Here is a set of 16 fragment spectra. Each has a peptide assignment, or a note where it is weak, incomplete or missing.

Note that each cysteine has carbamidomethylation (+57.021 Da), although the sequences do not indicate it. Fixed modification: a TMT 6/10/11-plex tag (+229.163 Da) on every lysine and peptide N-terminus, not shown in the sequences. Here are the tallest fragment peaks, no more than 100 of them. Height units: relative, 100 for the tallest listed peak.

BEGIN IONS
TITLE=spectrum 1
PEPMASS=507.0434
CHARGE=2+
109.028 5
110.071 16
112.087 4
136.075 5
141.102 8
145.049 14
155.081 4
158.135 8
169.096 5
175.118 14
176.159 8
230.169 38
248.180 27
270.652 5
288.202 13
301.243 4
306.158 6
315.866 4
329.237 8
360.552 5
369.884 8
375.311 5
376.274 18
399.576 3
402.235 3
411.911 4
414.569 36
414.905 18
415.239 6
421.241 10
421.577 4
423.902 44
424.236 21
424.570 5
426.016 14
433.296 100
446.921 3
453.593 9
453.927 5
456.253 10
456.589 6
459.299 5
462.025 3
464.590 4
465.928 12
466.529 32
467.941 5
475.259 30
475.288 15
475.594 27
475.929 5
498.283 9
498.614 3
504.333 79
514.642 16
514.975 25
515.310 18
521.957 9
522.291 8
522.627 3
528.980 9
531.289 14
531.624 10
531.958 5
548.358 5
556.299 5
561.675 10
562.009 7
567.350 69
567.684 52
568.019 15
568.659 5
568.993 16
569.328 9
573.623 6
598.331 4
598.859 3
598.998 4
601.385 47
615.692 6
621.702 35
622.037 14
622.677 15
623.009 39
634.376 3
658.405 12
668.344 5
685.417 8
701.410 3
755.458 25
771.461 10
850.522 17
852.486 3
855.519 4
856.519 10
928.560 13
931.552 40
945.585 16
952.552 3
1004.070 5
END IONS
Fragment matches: no ion series assigned
Rank 1: not identified

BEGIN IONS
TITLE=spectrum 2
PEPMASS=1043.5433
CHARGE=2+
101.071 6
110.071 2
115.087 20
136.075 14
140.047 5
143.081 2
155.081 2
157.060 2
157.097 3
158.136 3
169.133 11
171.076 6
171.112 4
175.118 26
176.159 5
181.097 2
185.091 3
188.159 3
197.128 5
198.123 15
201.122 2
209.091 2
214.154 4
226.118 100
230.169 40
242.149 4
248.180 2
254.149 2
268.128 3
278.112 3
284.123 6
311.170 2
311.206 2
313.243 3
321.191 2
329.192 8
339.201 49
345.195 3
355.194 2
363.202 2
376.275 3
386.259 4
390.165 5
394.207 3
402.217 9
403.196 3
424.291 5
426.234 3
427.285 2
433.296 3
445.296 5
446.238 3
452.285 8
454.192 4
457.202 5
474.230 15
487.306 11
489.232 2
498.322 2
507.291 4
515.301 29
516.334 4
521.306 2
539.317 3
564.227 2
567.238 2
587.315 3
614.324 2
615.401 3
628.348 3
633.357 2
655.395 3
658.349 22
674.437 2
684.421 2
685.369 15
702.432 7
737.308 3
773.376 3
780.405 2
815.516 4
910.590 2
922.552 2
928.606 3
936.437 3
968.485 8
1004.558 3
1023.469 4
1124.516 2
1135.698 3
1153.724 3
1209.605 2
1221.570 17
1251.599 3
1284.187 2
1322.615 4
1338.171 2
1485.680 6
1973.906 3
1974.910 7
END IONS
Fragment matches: no ion series assigned
Rank 1: no peptide assigned

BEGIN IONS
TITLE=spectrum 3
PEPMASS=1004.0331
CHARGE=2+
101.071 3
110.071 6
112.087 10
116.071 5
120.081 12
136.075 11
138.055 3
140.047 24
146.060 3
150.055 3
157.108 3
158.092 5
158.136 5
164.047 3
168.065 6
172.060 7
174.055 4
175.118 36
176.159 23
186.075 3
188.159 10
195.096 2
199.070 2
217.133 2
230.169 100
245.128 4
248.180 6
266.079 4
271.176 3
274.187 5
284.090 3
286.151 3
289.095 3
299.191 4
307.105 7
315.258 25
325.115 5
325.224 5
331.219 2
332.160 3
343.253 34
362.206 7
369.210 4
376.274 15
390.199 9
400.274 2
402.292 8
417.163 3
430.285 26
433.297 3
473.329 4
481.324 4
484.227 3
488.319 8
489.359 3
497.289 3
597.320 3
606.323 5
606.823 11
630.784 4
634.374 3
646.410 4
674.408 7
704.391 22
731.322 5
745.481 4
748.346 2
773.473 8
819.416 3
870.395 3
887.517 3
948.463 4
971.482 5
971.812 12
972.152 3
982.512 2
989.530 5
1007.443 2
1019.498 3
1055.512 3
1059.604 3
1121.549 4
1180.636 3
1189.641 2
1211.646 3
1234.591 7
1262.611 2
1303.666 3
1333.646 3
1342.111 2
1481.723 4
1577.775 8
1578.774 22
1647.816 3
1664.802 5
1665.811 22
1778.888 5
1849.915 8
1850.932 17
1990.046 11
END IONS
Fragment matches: y1 +R 175.118 | y4 +SLI 488.319 | y6 +SE 704.391 | y7 +D 819.416 | y8 +E 948.463 | y9 +A 1019.498 | y11 +NT 1234.591 | y12 +V 1333.646 | y14 +PF 1577.775 | y15 +S 1664.802 | b1 +I 343.253 | b2 +S 430.285 | b4 +PF 674.408 | b5 +V 773.473 | b6 +N 887.517 | b8 +TA 1059.604 | b10 +ED 1303.666 | y1-H2O 157.108 | y1-NH3 158.092 | y2-NH3 271.176 | a1 315.258 | a2 402.292 | a4 646.410 | a5 745.481 | internal SPF 332.160 | internal TAED 417.163 | immonium R-NH3 112.087 | immonium F 120.081 | tag ion 230.169
Rank 1: ISPFVNTAEDSESLIR (confident)
Modified residues: only the fixed ones
Mass error: -0.3 ppm
Protein match: Small subunit processome component 20 homolog (NEMVEDRAFT_v1g130178, A7SSN7)
Order taken from the database: P3-F4, S11-E12, S13-I15

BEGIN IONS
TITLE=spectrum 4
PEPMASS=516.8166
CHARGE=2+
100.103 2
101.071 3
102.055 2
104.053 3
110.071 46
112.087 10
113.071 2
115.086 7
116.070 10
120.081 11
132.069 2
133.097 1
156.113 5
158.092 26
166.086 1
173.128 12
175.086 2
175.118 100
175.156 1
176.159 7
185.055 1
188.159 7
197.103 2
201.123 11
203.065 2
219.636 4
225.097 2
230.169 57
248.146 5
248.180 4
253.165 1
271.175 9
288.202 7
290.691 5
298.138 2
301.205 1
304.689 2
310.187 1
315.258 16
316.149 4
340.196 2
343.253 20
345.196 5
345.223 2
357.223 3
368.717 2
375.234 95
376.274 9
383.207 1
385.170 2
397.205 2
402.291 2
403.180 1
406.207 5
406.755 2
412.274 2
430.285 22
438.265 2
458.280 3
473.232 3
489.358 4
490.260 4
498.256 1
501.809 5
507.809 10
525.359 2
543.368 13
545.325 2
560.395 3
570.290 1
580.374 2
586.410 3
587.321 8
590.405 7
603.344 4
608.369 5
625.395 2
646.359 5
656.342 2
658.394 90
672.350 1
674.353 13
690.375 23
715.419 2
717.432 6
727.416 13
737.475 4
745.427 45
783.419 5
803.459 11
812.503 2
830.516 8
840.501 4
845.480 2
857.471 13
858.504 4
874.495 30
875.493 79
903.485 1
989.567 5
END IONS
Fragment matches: y1 +R 175.118 | y2 +L 288.202 | y3 +S 375.234 | y4 +D 490.260 | y5 +I 603.344 | y6 +S 690.375 | b1 +L 343.253 | b2 +S 430.285 | b3 +I 543.368 | b4 +D 658.394 | b5 +S 745.427 | b6 +L 858.504 | y1-NH3 158.092 | y2-NH3 271.175 | y3-H2O 357.223 | y4-NH3 473.232 | b2-H2O 412.274 | b3-H2O 525.359 | b5-H2O 727.416 | b6-H2O 840.501 | a1 315.258 | a2 402.291 | a5 717.432 | a6 830.516 | precursor-H2O^2 507.809 | internal SI-CO 173.128 | internal DS-H2O 185.055 | internal SI 201.123 | internal DS 203.065 | internal SID-H2O 298.138 | internal SID 316.149 | internal SIDS 403.180 | immonium R-NH3 112.087 | tag ion 230.169
Rank 1: LSIDSLR (fairly confident)
Modified residues: only the fixed ones
Mass error: +0.8 ppm
Protein match: ZP domain-containing protein (NEMVEDRAFT_v1g212811, A7SIJ8)
Order taken from the database: none

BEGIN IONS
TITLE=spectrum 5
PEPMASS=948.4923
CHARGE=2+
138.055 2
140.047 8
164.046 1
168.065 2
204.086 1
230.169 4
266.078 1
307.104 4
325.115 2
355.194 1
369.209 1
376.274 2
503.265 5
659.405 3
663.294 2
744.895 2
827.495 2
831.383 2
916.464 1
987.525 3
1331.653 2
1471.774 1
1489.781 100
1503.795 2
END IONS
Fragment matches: no ion series assigned
Rank 1: no peptide assigned

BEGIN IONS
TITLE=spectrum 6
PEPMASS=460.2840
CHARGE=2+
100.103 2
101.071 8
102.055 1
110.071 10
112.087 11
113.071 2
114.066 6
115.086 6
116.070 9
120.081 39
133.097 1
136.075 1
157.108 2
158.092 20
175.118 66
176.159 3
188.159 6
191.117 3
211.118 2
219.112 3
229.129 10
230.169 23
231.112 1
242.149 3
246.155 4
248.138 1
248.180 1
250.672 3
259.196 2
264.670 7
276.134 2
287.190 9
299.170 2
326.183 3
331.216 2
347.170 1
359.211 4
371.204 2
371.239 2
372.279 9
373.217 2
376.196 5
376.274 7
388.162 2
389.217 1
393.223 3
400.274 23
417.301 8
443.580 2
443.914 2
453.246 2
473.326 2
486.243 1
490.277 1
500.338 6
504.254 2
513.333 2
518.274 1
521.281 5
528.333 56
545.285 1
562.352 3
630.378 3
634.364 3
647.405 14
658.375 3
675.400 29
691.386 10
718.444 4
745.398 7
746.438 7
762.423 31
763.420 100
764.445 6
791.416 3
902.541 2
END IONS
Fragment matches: no ion series assigned
Rank 1: unidentified

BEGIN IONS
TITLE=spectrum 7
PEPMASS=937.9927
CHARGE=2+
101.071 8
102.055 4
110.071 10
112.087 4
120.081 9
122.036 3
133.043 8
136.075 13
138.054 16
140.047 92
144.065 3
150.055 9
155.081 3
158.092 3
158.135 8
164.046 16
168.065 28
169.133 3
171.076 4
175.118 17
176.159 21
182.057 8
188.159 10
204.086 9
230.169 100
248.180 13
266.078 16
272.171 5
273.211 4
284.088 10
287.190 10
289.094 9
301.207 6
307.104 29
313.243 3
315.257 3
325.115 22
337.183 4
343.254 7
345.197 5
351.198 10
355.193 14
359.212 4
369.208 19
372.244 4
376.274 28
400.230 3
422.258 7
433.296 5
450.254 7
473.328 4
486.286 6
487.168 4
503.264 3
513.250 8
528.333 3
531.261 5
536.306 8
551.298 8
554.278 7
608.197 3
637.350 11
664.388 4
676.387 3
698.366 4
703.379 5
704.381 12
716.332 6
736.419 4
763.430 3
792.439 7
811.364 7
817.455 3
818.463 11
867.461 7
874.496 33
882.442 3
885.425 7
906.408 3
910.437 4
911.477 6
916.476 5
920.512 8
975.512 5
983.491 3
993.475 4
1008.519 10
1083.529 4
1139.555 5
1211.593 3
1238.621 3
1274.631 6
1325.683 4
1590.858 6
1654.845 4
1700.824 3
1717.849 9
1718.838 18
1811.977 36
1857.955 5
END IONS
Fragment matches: y1 +K 376.274 | y2 +C 536.306 | y3 +T 637.350 | y4 +V 736.419 | y5 +M 867.461 | y7 +TD 1083.529 | y8 +Q 1211.593 | b1 +G 287.190 | b2 +Y 450.254 | b3 +T 551.298 | b4 +L 664.388 | b5 +Q 792.439 | b7 +TD 1008.519 | b8 +M 1139.555 | b9 +V 1238.621 | a2 422.258 | immonium Q 101.071 | immonium C(cam) 133.043 | immonium Y 136.075 | tag ion 230.169
Rank 1: GYTLQTDMVTCK (fairly confident)
Modified residues: only the fixed ones
Mass error: +1.3 ppm
Protein match: EGF-like domain-containing protein (NEMVEDRAFT_v1g210892, A7SE72)
Order taken from the database: T6-D7

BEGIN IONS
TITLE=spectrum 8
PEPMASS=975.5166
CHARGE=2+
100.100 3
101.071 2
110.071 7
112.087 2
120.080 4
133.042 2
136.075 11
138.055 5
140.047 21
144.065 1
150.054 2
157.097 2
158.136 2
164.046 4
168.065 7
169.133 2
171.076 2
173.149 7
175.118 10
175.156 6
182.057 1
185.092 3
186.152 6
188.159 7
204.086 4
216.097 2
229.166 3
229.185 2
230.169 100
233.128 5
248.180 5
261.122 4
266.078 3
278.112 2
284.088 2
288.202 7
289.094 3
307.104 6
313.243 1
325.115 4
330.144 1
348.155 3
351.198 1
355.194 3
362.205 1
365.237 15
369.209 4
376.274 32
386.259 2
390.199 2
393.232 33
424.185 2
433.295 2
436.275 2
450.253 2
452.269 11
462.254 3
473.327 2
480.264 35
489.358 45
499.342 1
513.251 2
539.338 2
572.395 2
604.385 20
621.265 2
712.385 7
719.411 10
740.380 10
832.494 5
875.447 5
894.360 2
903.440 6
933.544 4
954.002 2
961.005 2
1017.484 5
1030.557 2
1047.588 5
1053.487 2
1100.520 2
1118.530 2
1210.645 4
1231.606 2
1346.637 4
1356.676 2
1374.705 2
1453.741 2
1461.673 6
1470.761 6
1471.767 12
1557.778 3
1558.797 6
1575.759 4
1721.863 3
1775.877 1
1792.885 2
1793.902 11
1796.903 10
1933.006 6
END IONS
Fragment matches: no ion series assigned
Rank 1: unidentified

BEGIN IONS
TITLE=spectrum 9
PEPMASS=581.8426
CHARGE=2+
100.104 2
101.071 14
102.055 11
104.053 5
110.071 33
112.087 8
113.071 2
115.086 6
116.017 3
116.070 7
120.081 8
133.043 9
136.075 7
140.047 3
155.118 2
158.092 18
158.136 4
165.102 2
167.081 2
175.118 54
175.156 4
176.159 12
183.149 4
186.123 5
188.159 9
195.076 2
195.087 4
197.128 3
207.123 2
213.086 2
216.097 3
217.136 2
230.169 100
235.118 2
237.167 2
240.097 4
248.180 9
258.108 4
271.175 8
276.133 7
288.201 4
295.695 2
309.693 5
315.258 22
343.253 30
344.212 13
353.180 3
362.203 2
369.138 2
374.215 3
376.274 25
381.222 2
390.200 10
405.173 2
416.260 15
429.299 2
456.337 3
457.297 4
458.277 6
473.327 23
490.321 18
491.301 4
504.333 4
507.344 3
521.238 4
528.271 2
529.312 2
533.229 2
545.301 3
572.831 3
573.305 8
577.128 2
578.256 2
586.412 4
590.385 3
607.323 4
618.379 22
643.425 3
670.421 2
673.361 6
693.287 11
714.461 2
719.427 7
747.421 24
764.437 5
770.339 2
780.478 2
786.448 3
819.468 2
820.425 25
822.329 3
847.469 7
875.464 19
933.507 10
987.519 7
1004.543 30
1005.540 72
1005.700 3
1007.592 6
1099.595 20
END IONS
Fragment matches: y1 +R 175.118 | y2 +L 288.201 | y3 +Q 416.260 | y4 +E 545.301 | y5 +Q 673.361 | y6 +F 820.425 | b1 +I 343.253 | b2 +F 490.321 | b3 +Q 618.379 | b4 +E 747.421 | y1-NH3 158.092 | y2-NH3 271.175 | y4-NH3 528.271 | a1 315.258 | a3 590.385 | a4 719.427 | precursor-H2O^2 572.831 | internal FQE 405.173 | internal FQEQ 533.229 | immonium Q 101.071 | immonium E 102.055 | immonium R-NH3 112.087 | immonium F 120.081 | tag ion 230.169
Rank 1: IFQEQLR (fairly confident)
Modified residues: only the fixed ones
Mass error: -0.2 ppm
Protein match: AAA+ ATPase domain-containing protein (NEMVEDRAFT_v1g239505, A7RN22)
Order taken from the database: none

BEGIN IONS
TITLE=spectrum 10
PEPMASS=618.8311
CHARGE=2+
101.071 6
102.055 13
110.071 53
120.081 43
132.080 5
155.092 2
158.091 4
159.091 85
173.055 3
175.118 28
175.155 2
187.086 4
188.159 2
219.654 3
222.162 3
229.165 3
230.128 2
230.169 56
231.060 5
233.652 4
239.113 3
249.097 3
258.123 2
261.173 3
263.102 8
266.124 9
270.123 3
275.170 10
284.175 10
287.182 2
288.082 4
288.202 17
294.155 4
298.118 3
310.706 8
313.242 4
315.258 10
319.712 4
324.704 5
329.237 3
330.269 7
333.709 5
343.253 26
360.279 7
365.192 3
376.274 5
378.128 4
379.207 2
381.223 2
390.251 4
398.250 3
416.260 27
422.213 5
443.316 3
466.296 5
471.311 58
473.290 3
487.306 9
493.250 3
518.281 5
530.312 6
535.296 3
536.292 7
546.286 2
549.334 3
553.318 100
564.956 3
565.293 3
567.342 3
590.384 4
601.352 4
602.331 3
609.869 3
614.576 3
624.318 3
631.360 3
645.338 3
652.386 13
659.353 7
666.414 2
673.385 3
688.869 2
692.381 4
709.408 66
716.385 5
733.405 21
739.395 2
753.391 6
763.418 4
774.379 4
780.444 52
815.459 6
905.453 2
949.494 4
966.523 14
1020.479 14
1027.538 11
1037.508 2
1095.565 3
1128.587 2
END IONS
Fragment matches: no ion series assigned
Rank 1: not identified

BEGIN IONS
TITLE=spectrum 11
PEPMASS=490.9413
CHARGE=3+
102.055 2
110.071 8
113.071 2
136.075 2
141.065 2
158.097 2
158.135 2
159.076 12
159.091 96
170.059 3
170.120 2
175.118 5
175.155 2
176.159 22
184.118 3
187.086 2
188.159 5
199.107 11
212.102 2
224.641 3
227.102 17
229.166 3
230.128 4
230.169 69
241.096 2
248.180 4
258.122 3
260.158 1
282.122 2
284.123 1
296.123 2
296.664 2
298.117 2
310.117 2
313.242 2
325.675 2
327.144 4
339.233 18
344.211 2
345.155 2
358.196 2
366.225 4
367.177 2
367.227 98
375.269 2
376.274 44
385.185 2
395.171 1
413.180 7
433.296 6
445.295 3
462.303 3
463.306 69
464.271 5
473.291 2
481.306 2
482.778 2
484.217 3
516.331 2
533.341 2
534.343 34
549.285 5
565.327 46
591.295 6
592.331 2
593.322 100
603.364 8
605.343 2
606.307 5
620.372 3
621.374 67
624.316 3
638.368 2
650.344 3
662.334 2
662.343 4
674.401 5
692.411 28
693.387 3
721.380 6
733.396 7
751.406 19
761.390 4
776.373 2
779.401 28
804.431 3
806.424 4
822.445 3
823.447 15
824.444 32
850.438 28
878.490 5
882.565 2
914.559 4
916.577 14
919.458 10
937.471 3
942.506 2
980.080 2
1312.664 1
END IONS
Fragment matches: y1 +K 376.274 | y2 +S 463.306 | y3 +A 534.343 | y4 +S 621.374 | y5 +A 692.411 | y6 +W 878.490 | b1 +H 367.227 | b1^2 184.118 | b3 +PE 593.322 | b4 +W 779.401 | b5 +A 850.438 | b6 +S 937.471 | y2-H2O 445.295 | y3-H2O 516.331 | y4-H2O 603.364 | y5-H2O 674.401 | b4-H2O 761.390 | b6-H2O 919.458 | a1 339.233 | a3 565.327 | a4 751.406 | a5 822.445 | internal AS-H2O 141.065 | internal AS 159.076 | internal PE-CO 199.107 | internal PE 227.102 | internal WA-CO 230.128 | internal WA 258.122 | internal WAS-H2O 327.144 | internal WAS 345.155 | internal PEW-H2O 395.171 | internal PEW 413.180 | internal PEWA 484.217 | immonium E 102.055 | immonium H 110.071 | immonium W 159.091 | tag ion 230.169
Rank 1: HPEWASASK (confident)
Modified residues: only the fixed ones
Mass error: -0.8 ppm
Protein match: Uncharacterized protein (NEMVEDRAFT_v1g85128, A7RKJ9)
Order taken from the database: P2-E3

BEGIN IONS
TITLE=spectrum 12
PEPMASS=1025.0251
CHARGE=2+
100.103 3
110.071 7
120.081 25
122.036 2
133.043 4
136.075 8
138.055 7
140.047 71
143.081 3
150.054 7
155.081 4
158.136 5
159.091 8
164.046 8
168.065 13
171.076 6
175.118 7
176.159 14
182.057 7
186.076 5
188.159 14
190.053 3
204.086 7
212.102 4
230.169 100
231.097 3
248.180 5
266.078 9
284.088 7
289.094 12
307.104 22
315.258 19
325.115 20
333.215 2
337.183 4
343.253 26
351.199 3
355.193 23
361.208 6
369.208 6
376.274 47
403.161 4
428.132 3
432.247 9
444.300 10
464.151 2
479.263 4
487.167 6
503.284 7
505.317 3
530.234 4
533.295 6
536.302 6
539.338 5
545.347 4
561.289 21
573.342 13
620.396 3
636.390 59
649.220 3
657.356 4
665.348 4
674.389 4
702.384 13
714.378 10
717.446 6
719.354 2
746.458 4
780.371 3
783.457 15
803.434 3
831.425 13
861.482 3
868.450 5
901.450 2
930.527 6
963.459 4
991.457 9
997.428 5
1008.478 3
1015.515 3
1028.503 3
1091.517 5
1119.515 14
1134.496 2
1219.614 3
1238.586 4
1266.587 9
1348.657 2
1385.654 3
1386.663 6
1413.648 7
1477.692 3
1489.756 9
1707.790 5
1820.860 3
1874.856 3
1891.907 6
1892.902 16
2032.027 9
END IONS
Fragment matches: y1 +K 376.274 | y2 +Y 539.338 | y3 +P 636.390 | y4 +F 783.457 | y5 +F 930.527 | b1 +I 343.253 | b2 +T 444.300 | b3 +E 573.342 | b4 +E 702.384 | b5 +E 831.425 | b6 +C 991.457 | b7 +Q 1119.515 | b8 +F 1266.587 | b9 +F 1413.648 | a1 315.258 | a3 545.347 | a4 674.389 | a5 803.434 | a6 963.459 | a7 1091.517 | a8 1238.586 | a9 1385.654 | immonium F 120.081 | immonium C(cam) 133.043 | immonium Y 136.075 | tag ion 230.169
Rank 1: ITEEECQFFPYK (confident)
Modified residues: only the fixed ones
Mass error: +1.3 ppm
Protein match: Uncharacterized protein (NEMVEDRAFT_v1g114665, A7SDY4)
Order taken from the database: none

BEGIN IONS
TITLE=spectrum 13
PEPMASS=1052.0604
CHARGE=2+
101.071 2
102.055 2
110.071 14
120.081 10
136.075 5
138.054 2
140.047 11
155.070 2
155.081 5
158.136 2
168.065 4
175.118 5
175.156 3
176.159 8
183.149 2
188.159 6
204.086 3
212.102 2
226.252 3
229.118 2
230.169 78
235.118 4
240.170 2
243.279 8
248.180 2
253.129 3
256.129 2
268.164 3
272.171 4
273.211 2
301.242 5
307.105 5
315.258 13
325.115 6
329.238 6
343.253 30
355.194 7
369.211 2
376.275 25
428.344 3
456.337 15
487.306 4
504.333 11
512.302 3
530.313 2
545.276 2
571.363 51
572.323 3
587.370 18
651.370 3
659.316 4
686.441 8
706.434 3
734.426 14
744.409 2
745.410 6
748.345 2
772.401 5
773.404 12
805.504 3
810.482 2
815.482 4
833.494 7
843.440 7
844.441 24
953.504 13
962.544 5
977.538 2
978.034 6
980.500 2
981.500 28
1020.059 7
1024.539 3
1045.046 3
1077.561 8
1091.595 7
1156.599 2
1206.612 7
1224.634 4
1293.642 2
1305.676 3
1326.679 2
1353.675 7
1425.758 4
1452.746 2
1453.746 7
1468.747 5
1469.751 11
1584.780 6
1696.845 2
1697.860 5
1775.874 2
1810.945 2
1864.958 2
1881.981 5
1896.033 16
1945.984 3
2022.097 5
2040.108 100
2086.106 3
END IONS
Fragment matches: y1 +K 376.275 | y2 +Q 504.333 | y3 +M(+15.99) 651.370 | b1 +L 343.253 | b2 +L 456.337 | b3 +D 571.363 | b4 +Y 734.426 | b5 +V 833.494 | b7 +DE 1077.561 | b8 +F 1224.634 | b9 +E 1353.675 | b10 +V 1452.746 | y2-NH3 487.306 | y3-CH4SO 587.370 | y4-CH4SO 686.441 | y6-CH4SO 962.544 | y7-CH4SO 1091.595 | y9-CH4SO 1305.676 | y10-CH4SO 1468.747 | b5-H2O 815.482 | b8-H2O 1206.612 | a1 315.258 | a2 428.344 | a4 706.434 | a5 805.504 | precursor-CH4SO^2 1020.059 | immonium Q 101.071 | immonium E 102.055 | immonium F 120.081 | immonium Y 136.075 | tag ion 230.169
Rank 1: LLDYVDEFEVM(+15.99)QK (confident)
Modified residues: oxidation on M11
Mass error: +2.4 ppm
Protein match: VPS10 domain-containing protein (NEMVEDRAFT_v1g242499, A7S315)
Order taken from the database: D6-E7

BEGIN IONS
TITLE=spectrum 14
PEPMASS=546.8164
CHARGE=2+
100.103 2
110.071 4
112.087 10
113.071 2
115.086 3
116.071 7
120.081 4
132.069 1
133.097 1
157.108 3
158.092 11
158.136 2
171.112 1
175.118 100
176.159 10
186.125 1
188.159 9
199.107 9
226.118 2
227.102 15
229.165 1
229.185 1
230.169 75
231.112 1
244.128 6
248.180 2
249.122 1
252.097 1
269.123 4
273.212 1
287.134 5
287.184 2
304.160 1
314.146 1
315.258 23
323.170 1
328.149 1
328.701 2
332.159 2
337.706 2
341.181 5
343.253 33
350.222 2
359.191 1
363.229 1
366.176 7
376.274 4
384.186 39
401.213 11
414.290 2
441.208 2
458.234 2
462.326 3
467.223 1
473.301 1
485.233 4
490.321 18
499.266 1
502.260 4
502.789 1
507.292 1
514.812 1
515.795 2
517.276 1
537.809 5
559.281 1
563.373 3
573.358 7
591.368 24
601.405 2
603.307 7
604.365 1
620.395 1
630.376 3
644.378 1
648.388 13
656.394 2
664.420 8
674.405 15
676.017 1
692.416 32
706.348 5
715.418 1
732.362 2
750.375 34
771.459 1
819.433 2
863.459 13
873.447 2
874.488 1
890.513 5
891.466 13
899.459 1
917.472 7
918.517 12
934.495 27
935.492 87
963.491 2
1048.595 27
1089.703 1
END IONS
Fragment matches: y1 +R 175.118 | y2 +E 304.160 | y3 +P 401.213 | y4 +T 502.260 | y5 +T 603.307 | y6 +F 750.375 | b1 +I 343.253 | b2 +F 490.321 | b3 +T 591.368 | b4 +T 692.416 | b6 +PE 918.517 | y1-H2O 157.108 | y1-NH3 158.092 | y2-NH3 287.134 | y3-NH3 384.186 | y4-NH3 485.233 | y6-H2O 732.362 | b3-H2O 573.358 | b4-H2O 674.405 | b5-H2O 771.459 | a1 315.258 | a2 462.326 | a3 563.373 | a4 664.420 | a6 890.513 | precursor-H2O^2 537.809 | internal TP-CO 171.112 | internal TP 199.107 | internal PE 227.102 | internal FT-H2O 231.112 | internal FT 249.122 | internal TPE 328.149 | immonium R-NH3 112.087 | immonium F 120.081 | tag ion 230.169
Rank 1: IFTTPER (fairly confident)
Modified residues: only the fixed ones
Mass error: +0.4 ppm
Protein match: Dimethylglycine dehydrogenase, mitochondrial (NEMVEDRAFT_v1g243380, A7S7H8)
Order taken from the database: none

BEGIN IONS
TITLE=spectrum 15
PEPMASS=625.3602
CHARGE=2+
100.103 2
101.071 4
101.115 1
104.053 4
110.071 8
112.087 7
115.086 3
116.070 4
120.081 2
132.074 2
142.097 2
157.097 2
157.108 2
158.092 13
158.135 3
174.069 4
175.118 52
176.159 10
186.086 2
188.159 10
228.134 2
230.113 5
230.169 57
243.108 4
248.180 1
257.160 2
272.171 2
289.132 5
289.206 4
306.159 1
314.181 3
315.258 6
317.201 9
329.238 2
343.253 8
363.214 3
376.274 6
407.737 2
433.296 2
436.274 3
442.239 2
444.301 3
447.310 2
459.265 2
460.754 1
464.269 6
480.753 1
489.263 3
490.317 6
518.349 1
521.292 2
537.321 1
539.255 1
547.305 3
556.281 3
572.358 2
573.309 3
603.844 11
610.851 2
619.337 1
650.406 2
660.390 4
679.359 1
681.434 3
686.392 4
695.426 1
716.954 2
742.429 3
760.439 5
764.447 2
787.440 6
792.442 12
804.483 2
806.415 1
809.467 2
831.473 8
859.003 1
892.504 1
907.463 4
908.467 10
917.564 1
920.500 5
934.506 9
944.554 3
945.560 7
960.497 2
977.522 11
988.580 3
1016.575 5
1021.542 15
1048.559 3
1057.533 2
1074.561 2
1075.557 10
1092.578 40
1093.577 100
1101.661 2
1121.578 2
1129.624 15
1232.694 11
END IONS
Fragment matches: y1 +R 175.118 | y2 +M 306.159 | y7 806.415 | y8 +T 907.463 | b1 +L 343.253 | b2 +T 444.301 | b3 +Q 572.358 | b5 +TS 760.439 | b6 +A 831.473 | b7 +I 944.554 | y1-H2O 157.108 | y1-NH3 158.092 | y2-NH3 289.132 | b5-H2O 742.429 | a1 315.258 | immonium Q 101.071 | immonium M 104.053 | immonium R-NH3 112.087 | tag ion 230.169
Rank 1: LTQTSAIMR (fairly confident)
Modified residues: only the fixed ones
Mass error: -0.4 ppm
Protein match: glutathione transferase (NEMVEDRAFT_v1g226731, A7S182)
Order taken from the database: T4-S5

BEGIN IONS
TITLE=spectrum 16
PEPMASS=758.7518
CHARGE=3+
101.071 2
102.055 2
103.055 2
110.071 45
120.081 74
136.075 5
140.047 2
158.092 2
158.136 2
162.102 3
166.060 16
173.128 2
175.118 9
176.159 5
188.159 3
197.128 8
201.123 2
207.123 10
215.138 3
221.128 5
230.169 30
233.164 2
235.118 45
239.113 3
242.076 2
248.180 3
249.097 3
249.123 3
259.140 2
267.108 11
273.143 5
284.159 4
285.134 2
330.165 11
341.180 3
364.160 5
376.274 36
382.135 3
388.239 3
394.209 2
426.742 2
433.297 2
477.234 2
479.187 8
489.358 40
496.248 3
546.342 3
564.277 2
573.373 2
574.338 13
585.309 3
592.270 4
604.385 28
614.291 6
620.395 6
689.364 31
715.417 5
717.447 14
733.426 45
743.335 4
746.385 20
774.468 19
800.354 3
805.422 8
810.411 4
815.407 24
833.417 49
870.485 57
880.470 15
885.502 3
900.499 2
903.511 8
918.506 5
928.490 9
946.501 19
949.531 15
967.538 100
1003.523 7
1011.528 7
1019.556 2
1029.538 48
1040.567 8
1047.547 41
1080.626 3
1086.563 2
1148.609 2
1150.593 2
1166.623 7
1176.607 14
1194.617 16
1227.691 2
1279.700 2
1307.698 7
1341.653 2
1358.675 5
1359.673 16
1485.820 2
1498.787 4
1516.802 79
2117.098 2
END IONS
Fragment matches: y1 +K 376.274 | y2 +L 489.358 | y3 +D 604.385 | y4 +E 733.426 | y5 +H 870.485 | y6 +P 967.538 | y7 +I 1080.626 | y8 +F 1227.691 | b2 +GT 388.239 | b4 +SV 574.338 | b5 +D 689.364 | b6 +G 746.385 | b7 +S 833.417 | b8 +L 946.501 | b9 +T 1047.547 | b10 +F 1194.617 | b11 +I 1307.698 | y4-H2O 715.417 | y5-H2O^2 426.742 | y6-H2O 949.531 | b7-H2O 815.407 | b8-H2O 928.490 | b9-H2O 1029.538 | b10-H2O 1176.607 | a4 546.342 | a7 805.422 | a8 918.506 | a9 1019.556 | a10 1166.623 | a11 1279.700 | internal SL-CO 173.128 | internal LT-H2O 197.128 | internal SL 201.123 | internal PH-CO 207.123 | internal LT 215.138 | internal TF-CO 221.128 | internal PH 235.118 | internal HE-CO 239.113 | internal HE-H2O 249.097 | internal TF 249.123 | internal HE 267.108 | internal PHE 364.160 | internal HED 382.135 | internal PHED 479.187 | internal PHEDL 592.270 | immonium E 102.055 | immonium H 110.071 | immonium F 120.081 | tag ion 230.169
Rank 1: GTSVDGSLTFIPHEDLK (confident)
Modified residues: only the fixed ones
Mass error: +1.2 ppm
Protein match: Niemann-Pick type C2 sterol transporter 3 (npc2-3, A7RYC7)
Order taken from the database: G1-T2, S3-V4

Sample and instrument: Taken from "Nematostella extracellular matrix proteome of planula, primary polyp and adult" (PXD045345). This one is from Nematostella vectensis. Protein cleavage by trypsin. What were the spectra measured on? Q Exactive.